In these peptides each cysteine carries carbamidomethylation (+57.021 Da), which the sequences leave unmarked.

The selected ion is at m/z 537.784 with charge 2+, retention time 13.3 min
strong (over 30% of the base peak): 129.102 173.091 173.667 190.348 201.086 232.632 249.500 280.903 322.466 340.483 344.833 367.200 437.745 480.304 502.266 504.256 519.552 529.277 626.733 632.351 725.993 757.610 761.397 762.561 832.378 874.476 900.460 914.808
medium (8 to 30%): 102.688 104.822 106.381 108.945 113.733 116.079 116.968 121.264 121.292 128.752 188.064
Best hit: AELEKHGYK - firm
Share of listed intensity explained: 45%
Precursor neutral mass: 1073.553 Da
Residues the ladder does not order: G7-K9
Marked peaks: 367.200 [y(3)], 504.256 [y(4)], 632.351 [y(5)], 761.397 [y(6)], 874.476 [y(7)], 437.745 [y(7) 2+], 502.266 [y(8) 2+], 201.086 [b(2)], 129.102 [y(1)-H2O], 173.091 [a(2)], 529.277 [p-NH3 2+]

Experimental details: The sample: run type: standard. Fragmentation method: HCD. Origin: chemical peptide synthesis.